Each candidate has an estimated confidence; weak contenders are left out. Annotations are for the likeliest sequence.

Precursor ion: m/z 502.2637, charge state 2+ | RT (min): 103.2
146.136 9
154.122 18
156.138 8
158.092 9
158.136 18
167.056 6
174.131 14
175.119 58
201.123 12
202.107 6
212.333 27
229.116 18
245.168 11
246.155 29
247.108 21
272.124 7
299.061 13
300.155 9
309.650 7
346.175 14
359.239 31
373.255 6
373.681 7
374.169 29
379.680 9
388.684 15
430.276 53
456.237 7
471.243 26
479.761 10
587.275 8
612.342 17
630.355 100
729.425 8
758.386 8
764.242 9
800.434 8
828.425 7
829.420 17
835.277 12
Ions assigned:
- y1+, 175.119
- y2+, 246.155
- y3+, 359.239
- y4+, 430.276
- y6+, 630.355
- y7+, 729.425
- b3+, 374.169
- y1-NH3+, 158.092
- y6-H2O+, 612.342
- a2+, 247.108
- a3+, 346.175
- VE-CO internal, 201.123
- VE internal, 229.116
- EAA internal, 272.124
- VEA internal, 300.155
First choice: [-17.0265]-QYVEAALAR
ID confidence: 0.99
Formula: C45H70N12O14
Calculated mass: 1002.5134 Da
Precursor mass error: -0.6 ppm
Share of listed intensity explained: 59%
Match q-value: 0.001
Protein: Importin N-terminal domain-containing protein (CHLRE_16g685901v5, A0A2K3CUQ9)
Protein positions: 932-940
Observed mass: 1002.513 Da
Residues the ladder does not order: Q1-Y2, E4-A5

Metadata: The sample comes from Chlamydomonas reinhardtii. The sample: material: cells; extract: N-terminal peptides enriched by strong cation exchange; mix: wild type (light label) and metacaspase mutant (heavy label). Digestion enzyme: trypsin. MS instrument: Q Exactive HF | fragmentation: HCD.